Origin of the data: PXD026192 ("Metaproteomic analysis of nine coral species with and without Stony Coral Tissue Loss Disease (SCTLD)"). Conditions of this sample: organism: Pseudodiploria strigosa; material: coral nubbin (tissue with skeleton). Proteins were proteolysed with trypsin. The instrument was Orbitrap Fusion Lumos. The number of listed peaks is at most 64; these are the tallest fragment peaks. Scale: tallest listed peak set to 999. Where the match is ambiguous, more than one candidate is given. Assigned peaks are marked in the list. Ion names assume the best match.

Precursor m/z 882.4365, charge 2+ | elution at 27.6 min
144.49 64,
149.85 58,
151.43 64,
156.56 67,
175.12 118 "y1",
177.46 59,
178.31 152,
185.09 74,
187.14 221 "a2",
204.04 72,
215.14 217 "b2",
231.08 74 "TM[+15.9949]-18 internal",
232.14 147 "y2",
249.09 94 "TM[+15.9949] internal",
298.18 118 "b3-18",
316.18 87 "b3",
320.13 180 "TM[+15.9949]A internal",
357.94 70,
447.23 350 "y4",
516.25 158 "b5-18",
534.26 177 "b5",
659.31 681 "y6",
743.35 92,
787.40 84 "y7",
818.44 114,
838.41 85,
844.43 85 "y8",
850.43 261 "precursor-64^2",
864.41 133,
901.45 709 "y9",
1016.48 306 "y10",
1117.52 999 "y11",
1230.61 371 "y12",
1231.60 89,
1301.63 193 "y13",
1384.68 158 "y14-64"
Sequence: TLTM[+15.9949]AITDGGKPDNTGR
Estimated probability: 99%
Molecular formula: C71H122N22O28S | Precursor mass error: +3.7 ppm | Matched intensity: 83% | Backbone bonds with an ion: 13 of 16 | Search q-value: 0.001 | Stretches of unproven order: T1-L2, P12-D13, N14-T15